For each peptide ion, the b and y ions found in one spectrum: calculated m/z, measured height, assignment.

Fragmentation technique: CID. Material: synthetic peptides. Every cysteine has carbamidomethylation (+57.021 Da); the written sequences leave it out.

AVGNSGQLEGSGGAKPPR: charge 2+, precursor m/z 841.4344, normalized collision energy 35
    369.224	100 "y3"
    826.453	81 "y9"
    756.382	66 "y16++"
    955.496	50 "y10"
    1313.644	39 "b15"
    1068.580	38 "y11"
    682.399	22 "y7"
    1253.660	18 "y13"
    497.319	14 "y4"
    670.849	14 "y14++"
    1185.549	14 "b14"
    769.432	13 "y8"
    727.373	12 "b8"
    805.916	9 "y17++"
    625.378	8 "y6"
    1340.692	8 "y14"
    1196.638	7 "y12"
    627.333	6 "y13++"
    856.416	5 "b9"
    568.357	4 "y5"
    1000.469	4 "b11"
    1511.756	4 "y16"
    272.172	3 "y2"
    614.289	3 "b7"
    1114.512	3 "b13"
    1410.697	3 "b16"
    429.209	2 "b5"
    598.823	2 "y12++"
    913.437	2 "b10"
    1057.491	2 "b12"
    342.177	1 "b4"
    534.793	1 "y11++"
    705.852	1 "b16++"

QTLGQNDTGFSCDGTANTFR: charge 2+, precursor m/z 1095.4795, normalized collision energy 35
    1128.474	100 "y10"
    766.384	76 "y7"
    881.411	52 "y8"
    1332.564	52 "y12"
    980.926	50 "y18++"
    1041.442	41 "y9"
    1433.611	39 "y13"
    924.384	36 "y17++"
    608.315	31 "y5"
    537.278	25 "y4"
    1275.542	25 "y11"
    1548.638	25 "y14"
    1424.575	24 "b13"
    423.235	19 "y3"
    1031.450	19 "y19++"
    915.417	18 "b9"
    1662.681	18 "y15"
    757.348	11 "b7"
    709.363	9 "y6"
    1847.761	9 "y17"
    1062.485	8 "b10"
    528.278	6 "b5"
    858.395	6 "b8"
    1149.517	5 "b11"
    322.187	4 "y2"
    400.219	4 "b4"
    831.844	4 "y15++"
    1653.681	4 "b16"
    642.321	2 "b6"
    895.874	2 "y16++"
    1309.548	2 "b12"
    1582.644	2 "b15"
    343.198	1 "b3"
    1481.596	1 "b14"
    1767.724	1 "b17"
    1960.845	1 "y18"

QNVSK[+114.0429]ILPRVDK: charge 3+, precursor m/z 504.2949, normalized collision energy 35
    585.354	100 "y9++"
    614.362	92 "y5"
    497.788	47 "b8++"
    364.227	44 "y6++"
    420.769	39 "y7++"
    634.888	33 "y10++"
    307.685	29 "y5++"
    541.838	27 "y8++"
    682.886	21 "b11++"
    727.446	9 "y6"
    691.909	6 "y11++"
    361.208	4 "y3"
    147.113	3 "y1"
    243.109	3 "b2"
    449.261	3 "b7++"
    625.372	3 "b10++"
    840.530	3 "y7"
    262.140	2 "y2"
    342.177	2 "b3"
    429.209	2 "b4"
    181.108	1 "y3++"
    517.309	1 "y4"
    671.347	1 "b5"

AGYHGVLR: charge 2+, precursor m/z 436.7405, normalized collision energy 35
    291.180	100 "y5++"
    372.711	94 "y6++"
    444.293	87 "y4"
    401.222	65 "y7++"
    581.352	42 "y5"
    698.362	31 "b7"
    175.119	30 "y1"
    429.188	26 "b4"
    585.278	19 "b6"
    288.203	17 "y2"
    387.271	13 "y3"
    486.210	5 "b5"
    744.415	3 "y6"
    292.129	2 "b3"
    243.608	1 "b5++"

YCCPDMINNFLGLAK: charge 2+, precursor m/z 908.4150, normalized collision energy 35
    1332.698	100 "y12"
    746.868	87 "y13++"
    876.494	60 "y8"
    1492.729	39 "y13"
    827.252	25 "b6"
    484.132	24 "b3"
    989.578	24 "y9"
    940.336	17 "b7"
    1120.618	12 "y10"
    388.255	11 "y4"
    324.101	10 "b2"
    501.340	9 "y5"
    762.451	9 "y7"
    1598.680	8 "b13"
    648.408	7 "y6"
    696.212	7 "b5"
    1315.490	7 "b10"
    1428.574	5 "b11"
    1054.379	4 "b8"
    1235.645	4 "y11"
    1485.596	4 "b12"
    1669.717	4 "b14"
    1168.422	3 "b9"
    331.234	2 "y3"
    666.853	2 "y12++"
    1652.759	2 "y14"
    581.185	1 "b4"

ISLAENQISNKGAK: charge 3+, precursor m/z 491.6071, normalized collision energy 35
    680.365	100 "y13++"
    636.849	82 "y12++"
    580.307	23 "y11++"
    201.123	11 "b2"
    544.788	7 "y10++"
    480.267	6 "y9++"
    628.330	4 "b6"
    275.171	2 "y3"
    385.245	2 "b4"
    517.309	2 "y5"
    663.854	2 "b13++"
    599.825	1 "b11++"
    604.341	1 "y6"

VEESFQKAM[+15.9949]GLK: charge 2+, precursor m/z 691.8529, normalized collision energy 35
    577.797	100 "y10++"
    513.276	35 "y9++"
    535.291	30 "y5"
    663.386	30 "y6"
    791.444	25 "y7"
    1025.545	25 "y9"
    642.319	20 "y11++"
    938.513	20 "y8"
    1154.587	20 "y10"
    1236.593	15 "b11"
    229.118	10 "b2"
    317.218	10 "y3"
    358.161	10 "b3"
    464.254	10 "y4"
    720.320	10 "b6"
    919.452	10 "b8"
    1066.487	10 "b9"
    445.193	5 "b4"

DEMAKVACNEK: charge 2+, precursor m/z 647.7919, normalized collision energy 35
    720.334	100 "y6"
    621.266	88 "y5"
    590.278	69 "y10++"
    525.757	57 "y9++"
    848.429	56 "y7"
    245.077	34 "b2"
    919.467	33 "y8"
    376.117	30 "b3"
    447.154	29 "b4"
    550.229	29 "y4"
    674.318	28 "b6"
    745.355	14 "b7"
    1148.471	12 "b10"
    460.237	10 "y8++"
    424.718	9 "y7++"
    575.249	9 "b5"
    1050.507	8 "y9"
    390.198	6 "y3"
    905.386	6 "b8"
    373.181	4 "b7++"
    574.739	4 "b10++"
    1019.428	4 "b9"
    276.155	2 "y2"

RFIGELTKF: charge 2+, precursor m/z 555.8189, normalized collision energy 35
    817.457	100 "b7"
    716.409	44 "b6"
    603.325	27 "b5"
    294.181	15 "y2"
    945.552	14 "b8"
    508.313	8 "y4"
    395.229	6 "y3"
    409.232	6 "b7++"
    417.261	5 "b3"
    473.279	4 "b8++"
    166.086	2 "y1"
    474.282	2 "b4"
    694.377	2 "y6"
    304.177	1 "b2"